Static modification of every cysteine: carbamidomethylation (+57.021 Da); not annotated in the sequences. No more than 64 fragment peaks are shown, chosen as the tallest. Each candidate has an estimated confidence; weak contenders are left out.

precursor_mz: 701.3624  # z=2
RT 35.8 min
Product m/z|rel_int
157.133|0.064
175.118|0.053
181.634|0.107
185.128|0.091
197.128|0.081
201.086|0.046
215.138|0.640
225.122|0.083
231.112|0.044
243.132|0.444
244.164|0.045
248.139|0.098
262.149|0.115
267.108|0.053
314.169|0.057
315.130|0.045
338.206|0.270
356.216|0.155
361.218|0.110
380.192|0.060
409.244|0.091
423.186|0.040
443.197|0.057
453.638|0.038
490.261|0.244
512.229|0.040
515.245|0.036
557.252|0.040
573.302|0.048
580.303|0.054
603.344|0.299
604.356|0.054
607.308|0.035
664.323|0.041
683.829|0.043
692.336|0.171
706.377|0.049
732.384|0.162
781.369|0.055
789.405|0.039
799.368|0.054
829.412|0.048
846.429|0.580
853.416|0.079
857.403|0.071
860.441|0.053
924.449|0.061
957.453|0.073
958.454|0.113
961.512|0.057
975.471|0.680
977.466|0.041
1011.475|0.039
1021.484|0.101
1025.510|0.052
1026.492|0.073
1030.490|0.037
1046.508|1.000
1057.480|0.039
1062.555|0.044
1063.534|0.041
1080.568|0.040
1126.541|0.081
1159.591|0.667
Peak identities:
* 175.118 = y1
* 262.149 = y2
* 361.218 = y3
* 490.261 = y4
* 603.344 = y5
* 732.384 = y6
* 846.429 = y7
* 975.471 = y8
* 1046.508 = y9
* 1159.591 = y10
* 580.303 = y10^2+
* 243.132 = b2
* 356.216 = b3
* 957.453 = y8-H2O
* 515.245 = y9-NH3^2+
* 225.122 = b2-H2O
* 338.206 = b3-H2O
* 409.244 = b4-H2O
* 781.369 = b7-H2O
* 215.138 = a2
* 157.133 = int. LA-CO
* 185.128 = int. LA
* 201.086 = int. AE
* 314.169 = int. LAE
* 315.130 = int. AEN
Best candidate: EILAENEIEVSR
Chance of being right: 99%
Could also be: n/a
Mods: none; Chemical formula: C59H100N16O23; Theoretical neutral mass: 1400.7147 Da; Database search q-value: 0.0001; Protein match: Iron transport multicopper oxidase FET5 (FET5, P43561); Protein positions: 610-621; Protein's organism: Saccharomyces cerevisiae

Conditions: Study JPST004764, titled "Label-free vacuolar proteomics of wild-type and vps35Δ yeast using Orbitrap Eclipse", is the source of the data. The sample comes from Saccharomyces cerevisiae. The study asks which proteins, especially retromer cargoes, accumulate in the vacuole when the retromer subunit Vps35 is missing. Vacuoles were isolated from wild-type and vps35 deletion budding yeast grown to stationary phase and compared by label-free proteomics. Protein cleavage by trypsin. The spectra come from Orbitrap Eclipse, and fragmentation was by HCD.